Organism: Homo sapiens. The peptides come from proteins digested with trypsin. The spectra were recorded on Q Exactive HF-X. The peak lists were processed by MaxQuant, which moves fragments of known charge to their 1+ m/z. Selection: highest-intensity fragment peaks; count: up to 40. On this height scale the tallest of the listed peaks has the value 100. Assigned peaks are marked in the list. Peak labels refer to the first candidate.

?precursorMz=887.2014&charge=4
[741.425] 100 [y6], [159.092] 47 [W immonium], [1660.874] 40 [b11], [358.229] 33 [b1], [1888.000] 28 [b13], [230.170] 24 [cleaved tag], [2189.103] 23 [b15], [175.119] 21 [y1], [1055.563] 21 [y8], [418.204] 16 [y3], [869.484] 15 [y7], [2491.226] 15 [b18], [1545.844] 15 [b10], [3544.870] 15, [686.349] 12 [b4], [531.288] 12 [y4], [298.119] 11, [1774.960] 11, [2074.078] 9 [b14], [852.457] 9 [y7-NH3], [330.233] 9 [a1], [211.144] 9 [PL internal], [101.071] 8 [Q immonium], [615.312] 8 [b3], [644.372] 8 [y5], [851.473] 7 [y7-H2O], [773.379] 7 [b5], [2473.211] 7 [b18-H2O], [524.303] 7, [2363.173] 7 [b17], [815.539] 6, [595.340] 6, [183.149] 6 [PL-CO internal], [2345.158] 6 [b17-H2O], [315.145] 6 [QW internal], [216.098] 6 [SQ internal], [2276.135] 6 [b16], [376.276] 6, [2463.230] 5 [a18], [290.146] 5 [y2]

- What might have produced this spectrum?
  {"(tmt)-QPC(cam)ASQSSLK(tmt)DINWDSSQWQPLIQDR": 0.99}

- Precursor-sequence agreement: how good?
  Against the calculated m/z of 887.2016, the error is -0.3 ppm.